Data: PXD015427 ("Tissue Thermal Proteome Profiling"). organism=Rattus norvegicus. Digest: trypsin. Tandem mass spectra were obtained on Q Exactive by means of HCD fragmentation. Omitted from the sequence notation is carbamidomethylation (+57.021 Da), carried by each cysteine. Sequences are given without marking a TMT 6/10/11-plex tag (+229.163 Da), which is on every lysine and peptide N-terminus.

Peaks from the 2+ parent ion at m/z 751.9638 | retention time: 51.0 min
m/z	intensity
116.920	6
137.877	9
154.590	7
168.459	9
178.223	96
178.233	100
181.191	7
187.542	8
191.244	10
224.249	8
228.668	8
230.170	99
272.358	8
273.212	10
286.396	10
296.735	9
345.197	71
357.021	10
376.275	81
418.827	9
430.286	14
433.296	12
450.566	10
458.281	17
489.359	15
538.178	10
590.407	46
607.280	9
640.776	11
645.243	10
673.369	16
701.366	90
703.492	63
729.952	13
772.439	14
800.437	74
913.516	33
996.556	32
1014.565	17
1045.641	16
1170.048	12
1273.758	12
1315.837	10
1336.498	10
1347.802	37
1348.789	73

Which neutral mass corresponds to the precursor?
The m/z less the proton mass (1.00728), all multiplied by 2, is 1501.913 Da.

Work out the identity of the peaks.
- 376.275: y1
- 489.359: y2
- 590.407: y3
- 703.492: y4
- 1045.641: y7
- 345.197: b1
- 458.281: b2
- 701.366: b4
- 800.437: b5
- 913.516: b6
- 1014.565: b7
- 996.556: b7-H2O
- 430.286: a2
- 673.369: a4
- 772.439: a5
- 230.170: intact tag

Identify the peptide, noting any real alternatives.
DLNEVITIK
How sure: very high
Other contenders: nothing close

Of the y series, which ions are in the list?
y1, y2, y3, y4 and y7.

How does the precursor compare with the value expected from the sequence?
The m/z calculates to 751.9633, so the error is +0.6 ppm.

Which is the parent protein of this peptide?
Golgin B1 (Golgb1, G3V6A8), residues 2516 to 2524.

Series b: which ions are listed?
b1, b2, b4, b5, b6 and b7.